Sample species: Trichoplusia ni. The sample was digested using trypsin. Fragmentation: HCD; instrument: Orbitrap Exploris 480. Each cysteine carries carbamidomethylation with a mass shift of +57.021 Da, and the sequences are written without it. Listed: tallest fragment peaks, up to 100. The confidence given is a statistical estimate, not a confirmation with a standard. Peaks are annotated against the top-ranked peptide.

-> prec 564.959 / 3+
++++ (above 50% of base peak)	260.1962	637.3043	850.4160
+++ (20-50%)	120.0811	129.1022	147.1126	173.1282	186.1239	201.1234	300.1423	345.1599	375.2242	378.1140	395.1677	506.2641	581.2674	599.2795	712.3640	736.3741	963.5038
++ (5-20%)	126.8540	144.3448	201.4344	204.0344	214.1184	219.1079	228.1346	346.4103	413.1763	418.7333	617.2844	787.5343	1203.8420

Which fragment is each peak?
147.1126 (y1 +K) | 260.1962 (y2 +L) | 375.2242 (y3 +D) | 506.2641 (y4 +M) | 637.3043 (y5 +M) | 736.3741 (y6 +V) | 850.4160 (y7 +N) | 963.5038 (y8 +L) | 617.2844 (b7) | 129.1022 (y1-H2O) | 413.1763 (b5-H2O) | 599.2795 (b7-H2O) | 712.3640 (b8-H2O) | 173.1282 (internal TV-CO) | 186.1239 (internal NV-CO) | 201.1234 (internal TV) | 214.1184 (internal NV) | 228.1346 (internal LN) | 345.1599 (internal NVM) | 378.1140 (internal MMD)

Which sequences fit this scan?
SGGQTVSLLNVMMDLK (prob. 99%)

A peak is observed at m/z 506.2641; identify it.
The ion observed at m/z 506.2641 is y4. It represents the last 4 residues (MDLK), charge 1+.

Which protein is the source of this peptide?
Chromodomain-helicase-DNA-binding protein Mi-2 homolog isoform X1 (LOC113504594, A0A7E5WPT3), residues 1006 to 1021.

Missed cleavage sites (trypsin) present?
Missed sites: 0.

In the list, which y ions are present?
y1, y2, y3, y4, y5, y6, y7 and y8.